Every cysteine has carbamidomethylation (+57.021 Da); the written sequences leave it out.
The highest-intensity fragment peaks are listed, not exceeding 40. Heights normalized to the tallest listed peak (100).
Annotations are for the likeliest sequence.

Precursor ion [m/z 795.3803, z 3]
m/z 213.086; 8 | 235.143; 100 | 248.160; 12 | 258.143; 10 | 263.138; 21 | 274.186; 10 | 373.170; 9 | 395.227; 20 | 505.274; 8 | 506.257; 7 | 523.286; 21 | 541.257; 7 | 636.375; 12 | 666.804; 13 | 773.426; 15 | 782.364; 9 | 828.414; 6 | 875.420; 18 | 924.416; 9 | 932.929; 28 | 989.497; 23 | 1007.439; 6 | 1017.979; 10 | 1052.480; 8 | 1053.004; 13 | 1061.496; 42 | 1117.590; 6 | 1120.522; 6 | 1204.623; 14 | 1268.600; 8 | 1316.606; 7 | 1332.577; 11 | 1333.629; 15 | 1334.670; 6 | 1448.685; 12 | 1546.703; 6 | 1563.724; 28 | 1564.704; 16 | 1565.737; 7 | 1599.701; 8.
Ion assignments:
m/z 248.160: y2 +TK
m/z 395.227: y3 +F
m/z 523.286: y4 +Q
m/z 636.375: y5 +I
m/z 773.426: y6 +H
m/z 989.497: y8 +SE
m/z 1117.590: y9 +K
m/z 1204.623: y10 +S
m/z 1448.685: y12 +DE
m/z 1563.724: y13 +D
m/z 782.364: y13 2+
m/z 875.420: y15 2+ +SV
m/z 932.929: y16 2+ +D
m/z 1017.979: y18 2+ +GI
m/z 1061.496: y19 2+ +S
m/z 263.138: b2 +YV
m/z 505.274: y4-H2O
m/z 506.257: y4-NH3
m/z 1546.703: y13-NH3
m/z 924.416: y16-NH3 2+
m/z 235.143: a2
m/z 258.143: int. SGI
m/z 373.170: int. SGID
Interpretation: YVSGIDSVDDESKSEHIQFTK
Posterior probability: 0.99
Next best: -
Modified residues: none; Monoisotopic mass: 2383.1179 Da; Bond coverage: 14 of 20; Source protein: AMP deaminase 2 (MEDL_34808, A0A8S3SWV5); Protein positions: 592-612; Order taken from the database: Y1-V2, G4-I5, S7-V8, D10-E11, S14-E15, T20-K21

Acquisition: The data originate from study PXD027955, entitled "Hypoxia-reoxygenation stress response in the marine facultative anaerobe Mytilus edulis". The biological material was derived from Mytilus edulis. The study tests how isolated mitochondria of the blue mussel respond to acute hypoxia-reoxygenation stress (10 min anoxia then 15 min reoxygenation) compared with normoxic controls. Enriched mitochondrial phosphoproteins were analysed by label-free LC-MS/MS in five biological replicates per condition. The sample: material: digestive gland mitochondria; extract: phosphoprotein enrichment; treatment: hypoxia-reoxygenation (10 min anoxia, 15 min reoxygenation). Cleavage enzyme: trypsin. The data come from Q Exactive.